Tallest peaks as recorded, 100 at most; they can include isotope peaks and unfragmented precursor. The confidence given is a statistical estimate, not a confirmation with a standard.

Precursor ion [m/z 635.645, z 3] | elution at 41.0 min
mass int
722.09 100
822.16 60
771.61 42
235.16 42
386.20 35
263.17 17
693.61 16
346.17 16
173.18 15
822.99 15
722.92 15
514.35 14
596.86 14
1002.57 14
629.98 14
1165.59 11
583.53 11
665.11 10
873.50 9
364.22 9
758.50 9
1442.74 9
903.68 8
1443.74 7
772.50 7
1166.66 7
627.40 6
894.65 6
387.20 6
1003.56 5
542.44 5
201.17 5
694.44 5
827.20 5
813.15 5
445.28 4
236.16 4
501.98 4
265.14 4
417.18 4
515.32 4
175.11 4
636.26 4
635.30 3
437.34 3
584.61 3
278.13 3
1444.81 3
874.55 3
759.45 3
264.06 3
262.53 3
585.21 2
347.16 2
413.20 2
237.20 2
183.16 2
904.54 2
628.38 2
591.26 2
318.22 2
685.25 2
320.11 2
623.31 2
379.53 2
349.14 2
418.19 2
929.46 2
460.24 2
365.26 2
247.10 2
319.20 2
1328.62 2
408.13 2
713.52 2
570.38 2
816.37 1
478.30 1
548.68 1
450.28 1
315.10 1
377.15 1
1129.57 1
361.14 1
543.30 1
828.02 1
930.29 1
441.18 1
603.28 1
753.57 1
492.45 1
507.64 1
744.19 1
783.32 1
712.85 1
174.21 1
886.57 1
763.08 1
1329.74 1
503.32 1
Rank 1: VYTVGGYYEDMLKPNR, very high, 99%
Modified residues: none
Calculated mass: 1903.9138 Da
Matched intensity: 74%
Cleavages seen: 14 of 15
Protein: DUF4340 domain-containing protein (Ccel_0298, B8I5A5)
Measured neutral mass: 1903.913 Da
Residues the ladder does not order: P14-N15
Interpreted peaks:
mz,ion
722.09,y12^2+
822.16,y14^2+
771.61,y13^2+
235.16,a2
386.20,y3
263.17,b2
693.61,y11^2+
346.17,b3-H2O
514.35,y4
596.86,y15-H2O^3+
1002.57,y8
629.98,precursor-H2O^3+
1165.59,y9
583.53,y9^2+
665.11,y10^2+
873.50,y7
364.22,b3
758.50,y6
1442.74,y12
903.68,y15^2+
1443.74,y12 isotope
1166.66,y9 isotope
627.40,y5
894.65,y15-H2O^2+
387.20,y3 isotope
1003.56,y8 isotope
445.28,b4-H2O
501.98,y8^2+
515.32,y4 isotope
175.11,y1
437.34,y7^2+
874.55,y7 isotope
759.45,y6 isotope
628.38,y5 isotope
365.26,b3 isotope

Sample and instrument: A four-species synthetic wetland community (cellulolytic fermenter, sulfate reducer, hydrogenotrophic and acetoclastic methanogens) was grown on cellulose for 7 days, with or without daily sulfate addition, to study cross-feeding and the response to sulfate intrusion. The sample: organism: Ruminiclostridium cellulolyticum + Desulfovibrio vulgaris + Methanospirillum hungatei + Methanosaeta concilii; strain: H10 + Hildenborough + JF-1 + GP6; material: cells (quad-culture cell pellet); medium: modified VM medium with 10 g/L cellulose. For digestion, trypsin was used. The measurements used LTQ Orbitrap Elite as the mass spectrometer and HCD for fragmentation. Fragment tolerance: 0.5 m/z.